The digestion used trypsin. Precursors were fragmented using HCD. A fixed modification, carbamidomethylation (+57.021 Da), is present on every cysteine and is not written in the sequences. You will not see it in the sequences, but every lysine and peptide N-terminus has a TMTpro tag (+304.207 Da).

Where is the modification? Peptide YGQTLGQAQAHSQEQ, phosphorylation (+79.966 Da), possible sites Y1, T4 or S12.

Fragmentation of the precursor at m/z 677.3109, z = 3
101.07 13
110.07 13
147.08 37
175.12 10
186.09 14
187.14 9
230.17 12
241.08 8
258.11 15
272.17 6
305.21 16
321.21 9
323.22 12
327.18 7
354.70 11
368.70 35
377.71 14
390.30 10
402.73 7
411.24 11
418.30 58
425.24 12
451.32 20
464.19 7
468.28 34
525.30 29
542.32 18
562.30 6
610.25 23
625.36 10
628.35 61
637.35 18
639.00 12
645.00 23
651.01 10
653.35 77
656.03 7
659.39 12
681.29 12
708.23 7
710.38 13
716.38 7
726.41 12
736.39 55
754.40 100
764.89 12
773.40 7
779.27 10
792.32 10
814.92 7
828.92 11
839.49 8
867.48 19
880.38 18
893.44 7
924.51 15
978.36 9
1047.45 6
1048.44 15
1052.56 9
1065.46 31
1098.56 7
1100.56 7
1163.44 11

The modification must be on S12, not on T4, to fit b4 at 754.40, b5 at 867.48 and b6 at 924.51. Ion evidence (b1 at 468.28, b3 at 653.35 and b4 at 754.40) fits S12, not Y1. The position is S12, as in YGQTLGQAQAHS(ph)QEQ.

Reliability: secure, 99%
Peak identities: Q immonium (101.07); H immonium (110.07); y1 (147.08); int. GQ (186.09); y2-H2O (258.11); intact tag (305.21); b1 (468.28); b2 (525.30); y5-H3PO4 (610.25); a3 (625.36); b3 (653.35); y6-H3PO4 (681.29); y5 (708.23); a4 (726.41); b4-H2O (736.39); b4 (754.40); b12-H3PO4++ (764.89); y6 (779.27); b13-H3PO4++ (828.92); a5 (839.49); b5 (867.48); y8-H3PO4 (880.38); b14-H3PO4++ (893.44); b6 (924.51); y8 (978.36); b7 (1052.56); y10-H3PO4 (1065.46); y10 (1163.44)